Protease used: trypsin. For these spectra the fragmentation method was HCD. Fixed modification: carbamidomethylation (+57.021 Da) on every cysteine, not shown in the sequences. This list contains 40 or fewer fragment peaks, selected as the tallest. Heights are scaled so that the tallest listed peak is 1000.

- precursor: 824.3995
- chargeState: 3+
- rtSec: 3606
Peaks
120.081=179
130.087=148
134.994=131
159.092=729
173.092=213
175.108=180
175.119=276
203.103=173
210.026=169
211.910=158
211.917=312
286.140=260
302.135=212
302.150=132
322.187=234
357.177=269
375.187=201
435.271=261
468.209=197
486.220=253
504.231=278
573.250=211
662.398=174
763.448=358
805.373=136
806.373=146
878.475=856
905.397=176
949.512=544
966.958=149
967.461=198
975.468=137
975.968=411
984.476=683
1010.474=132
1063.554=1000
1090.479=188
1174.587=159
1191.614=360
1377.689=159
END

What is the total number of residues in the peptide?
A total of 22 residues.

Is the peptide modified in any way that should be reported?
No, none to report.

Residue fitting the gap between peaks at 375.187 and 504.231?
The two peaks differ by 129.044; this matches glutamate (E), residue mass 129.043.

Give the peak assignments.
  175.119 y1
  322.187 y2
  435.271 y3
  662.398 y5
  763.448 y6
  878.475 y7
  949.512 y8
  1063.554 y9
  1191.614 y10
  1377.689 y11
  984.476 y17^2
  203.103 b2
  375.187 b4
  504.231 b5
  805.373 b8
  1174.587 y10-NH3
  975.468 y17-H2O^2
  975.968 y17-NH3^2
  286.140 b3-H2O
  357.177 b4-H2O
  486.220 b5-H2O
  175.108 a2
  173.092 internal TA
  302.135 internal TAE
  302.150 internal PGF
  120.081 imm F
  159.092 imm W

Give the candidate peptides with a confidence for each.
TTTAEPGFMGTWQNADTNLLFR
Certainty: very strong

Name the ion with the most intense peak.
The peak at m/z 1063.554 is assigned to y9, which represents the last 9 residues (NADTNLLFR), charge 1+.